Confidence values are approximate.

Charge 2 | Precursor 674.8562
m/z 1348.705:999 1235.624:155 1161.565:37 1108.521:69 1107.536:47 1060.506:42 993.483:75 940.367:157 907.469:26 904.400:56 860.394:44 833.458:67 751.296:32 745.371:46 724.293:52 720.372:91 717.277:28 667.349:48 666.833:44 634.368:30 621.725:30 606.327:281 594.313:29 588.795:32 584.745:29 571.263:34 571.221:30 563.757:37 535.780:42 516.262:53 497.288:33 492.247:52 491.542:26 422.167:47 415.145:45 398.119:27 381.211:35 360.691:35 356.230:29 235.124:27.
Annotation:
381.211	y3
606.327	y5
720.372	y6
360.691	y6^2
833.458	y7
993.483	y8
1107.536	y9
1235.624	y10
356.230	b3
516.262	b4
492.247	y4-NH3
1348.705	precursor
Peptide call: IKNC[Carbamidomethyl]LNPQFSK
Estimated confidence: 99%
Chemical formula: C59H97N17O17S
Calculated monoisotopic mass: 1347.6969 Da
Precursor error: +0.7 ppm
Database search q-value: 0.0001
Protein: Copine-3 (CPNE3, O75131)
Position in protein: 51-61

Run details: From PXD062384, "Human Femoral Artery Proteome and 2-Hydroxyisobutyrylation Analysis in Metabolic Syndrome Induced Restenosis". The specimen is from Homo sapiens. Proteolytic enzyme: trypsin. The measurements were made on timsTOF Pro. Note that fragments of known charge are reported as if singly charged.